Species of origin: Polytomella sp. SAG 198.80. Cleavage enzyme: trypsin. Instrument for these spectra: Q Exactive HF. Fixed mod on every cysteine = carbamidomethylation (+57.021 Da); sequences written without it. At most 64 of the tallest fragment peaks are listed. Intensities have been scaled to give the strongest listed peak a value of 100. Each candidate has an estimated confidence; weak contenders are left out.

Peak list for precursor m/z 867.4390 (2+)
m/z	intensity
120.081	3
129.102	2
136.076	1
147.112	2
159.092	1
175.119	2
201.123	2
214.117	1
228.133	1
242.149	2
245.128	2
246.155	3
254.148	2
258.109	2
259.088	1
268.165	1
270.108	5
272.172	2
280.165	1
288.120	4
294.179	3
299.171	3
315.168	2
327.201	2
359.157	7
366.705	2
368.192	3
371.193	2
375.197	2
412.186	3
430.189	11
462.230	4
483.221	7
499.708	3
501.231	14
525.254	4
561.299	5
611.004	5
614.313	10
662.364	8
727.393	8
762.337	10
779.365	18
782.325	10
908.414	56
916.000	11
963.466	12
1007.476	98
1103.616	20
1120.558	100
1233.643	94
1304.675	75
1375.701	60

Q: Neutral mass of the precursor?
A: Neutral mass = 2 × (m/z − 1.00728) = 1732.863 Da.

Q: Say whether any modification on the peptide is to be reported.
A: Yes. Modification(s): dioxidation on W11.

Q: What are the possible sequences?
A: DTAAAALLVEW[Dioxidation]VSEAR
Probability: 0.90
Also possible: none in contention

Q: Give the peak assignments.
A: 175.119: y1+ | 246.155: y2+ | 375.197: y3+ | 462.230: y4+ | 561.299: y5+ | 779.365: y6+ | 908.414: y7+ | 1007.476: y8+ | 1120.558: y9+ | 1233.643: y10+ | 1304.675: y11+ | 1375.701: y12+ | 288.120: b3+ | 359.157: b4+ | 430.189: b5+ | 501.231: b6+ | 614.313: b7+ | 727.393: b8+ | 762.337: y6-NH3+ | 270.108: b3-H2O+ | 412.186: b5-H2O+ | 483.221: b6-H2O+ | 214.117: internal AAA | 315.168: internal TAAA | 327.201: internal AAAL | 159.092: Imm-W

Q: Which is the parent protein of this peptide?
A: MICOS complex subunit MIC60 (PPAR00522_LOCUS10287, A0A6U0VF67, Polytomella parva), residues 379 to 394.

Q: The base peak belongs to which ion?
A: The peak at m/z 1120.558 is y9+: the last 9 residues (LVEWVSEAR), charge 1+.